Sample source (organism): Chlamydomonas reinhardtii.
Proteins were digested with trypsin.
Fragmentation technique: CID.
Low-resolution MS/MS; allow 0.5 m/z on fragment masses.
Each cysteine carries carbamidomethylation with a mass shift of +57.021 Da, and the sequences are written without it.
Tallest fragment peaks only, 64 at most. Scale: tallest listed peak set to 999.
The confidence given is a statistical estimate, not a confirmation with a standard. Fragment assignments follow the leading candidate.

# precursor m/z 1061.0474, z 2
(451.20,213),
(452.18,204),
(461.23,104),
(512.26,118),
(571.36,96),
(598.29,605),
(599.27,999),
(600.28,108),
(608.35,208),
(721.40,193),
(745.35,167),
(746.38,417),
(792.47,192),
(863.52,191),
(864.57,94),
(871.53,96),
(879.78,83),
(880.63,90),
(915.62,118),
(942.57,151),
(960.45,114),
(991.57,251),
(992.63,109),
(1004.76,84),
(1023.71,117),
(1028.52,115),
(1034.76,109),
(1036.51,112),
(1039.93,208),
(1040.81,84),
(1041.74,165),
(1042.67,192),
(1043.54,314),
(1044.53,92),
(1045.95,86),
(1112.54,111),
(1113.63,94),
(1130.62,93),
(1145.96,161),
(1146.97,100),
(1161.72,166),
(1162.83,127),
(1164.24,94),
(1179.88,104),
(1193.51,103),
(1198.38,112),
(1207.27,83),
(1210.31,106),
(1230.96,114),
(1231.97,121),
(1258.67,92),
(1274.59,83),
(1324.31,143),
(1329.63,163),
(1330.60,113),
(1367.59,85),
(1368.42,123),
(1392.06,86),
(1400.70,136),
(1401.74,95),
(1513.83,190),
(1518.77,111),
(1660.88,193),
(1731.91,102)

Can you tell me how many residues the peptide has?
Its length is 20 residues.

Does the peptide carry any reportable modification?
Negative.

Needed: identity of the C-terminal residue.
Lysine, symbol K.

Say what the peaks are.
461.23 -> y_4+ | 608.35 -> y_5+ | 721.40 -> y_6+ | 792.47 -> y_7+ | 863.52 -> y_8+ | 864.57 -> y_8+ isotope | 942.57 -> b_9-H2O+ | 960.45 -> b_9+ | 991.57 -> y_9+ | 992.63 -> y_9+ isotope | 1112.54 -> b_11-H2O+ | 1113.63 -> b_11-H2O+ isotope | 1130.62 -> b_11+ | 1161.72 -> y_11+ | 1162.83 -> y_11+ isotope | 1258.67 -> b_12+ | 1329.63 -> b_13+ | 1330.60 -> b_13+ isotope | 1400.70 -> b_14+ | 1401.74 -> b_14+ isotope | 1513.83 -> b_15+ | 1518.77 -> y_14+ | 1660.88 -> b_16+ | 1731.91 -> b_17+

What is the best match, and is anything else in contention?
SLTAMVDELVAQAALFAQDK 99%

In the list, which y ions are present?
y4, y5, y6, y7, y8, y9, y11 and y14.

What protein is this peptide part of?
Pyruvate kinase (CHLRE_03g144847v5, A0A2K3DV78), residues 2419 to 2438.

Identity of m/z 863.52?
For m/z 863.52, the assignment is y_8+: the last 8 residues (AALFAQDK), charge 1+.